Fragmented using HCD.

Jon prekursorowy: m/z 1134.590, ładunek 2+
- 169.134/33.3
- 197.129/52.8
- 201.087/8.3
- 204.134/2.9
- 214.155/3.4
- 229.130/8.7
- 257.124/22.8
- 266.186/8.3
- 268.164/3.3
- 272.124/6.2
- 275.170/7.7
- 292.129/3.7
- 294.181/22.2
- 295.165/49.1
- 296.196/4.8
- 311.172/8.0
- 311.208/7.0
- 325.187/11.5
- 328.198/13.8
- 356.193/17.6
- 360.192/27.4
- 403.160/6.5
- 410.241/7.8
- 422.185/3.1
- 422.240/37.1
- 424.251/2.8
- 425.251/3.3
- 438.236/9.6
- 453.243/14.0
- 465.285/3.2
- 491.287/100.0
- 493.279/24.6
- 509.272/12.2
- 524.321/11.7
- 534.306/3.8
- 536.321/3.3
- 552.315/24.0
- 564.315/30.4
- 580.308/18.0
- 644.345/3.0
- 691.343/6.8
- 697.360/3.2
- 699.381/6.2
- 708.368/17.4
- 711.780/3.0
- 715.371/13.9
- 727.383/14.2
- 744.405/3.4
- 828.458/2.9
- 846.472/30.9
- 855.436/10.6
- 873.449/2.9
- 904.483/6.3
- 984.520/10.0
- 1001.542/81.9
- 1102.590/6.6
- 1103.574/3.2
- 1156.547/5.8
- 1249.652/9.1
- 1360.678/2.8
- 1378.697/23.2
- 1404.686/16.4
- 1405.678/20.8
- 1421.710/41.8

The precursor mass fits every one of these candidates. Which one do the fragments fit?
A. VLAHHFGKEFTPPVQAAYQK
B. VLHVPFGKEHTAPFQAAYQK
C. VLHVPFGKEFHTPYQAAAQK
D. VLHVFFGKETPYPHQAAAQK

Answer: A, VLAHHFGKEFTPPVQAAYQK. Ion matches (b and y): 10 for A, 6 for B, 1 for C and 1 for D.

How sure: 90%
Identified fragments: 275.170 y2 +QK | 438.236 y3 +Y | 509.272 y4 +A | 580.308 y5 +A | 708.368 y6 +Q | 904.483 y8 +PV | 1001.542 y9 +P | 1102.590 y10 +T | 1249.652 y11 +F | 1378.697 y12 +E | 691.343 y6-NH3 | 984.520 y9-NH3 | 1360.678 y12-H2O | 266.186 b3-H2O | 294.181 internal PPV | 325.187 internal PVQ | 422.240 internal PPVQ | 493.279 internal PPVQA | 564.315 internal PPVQAA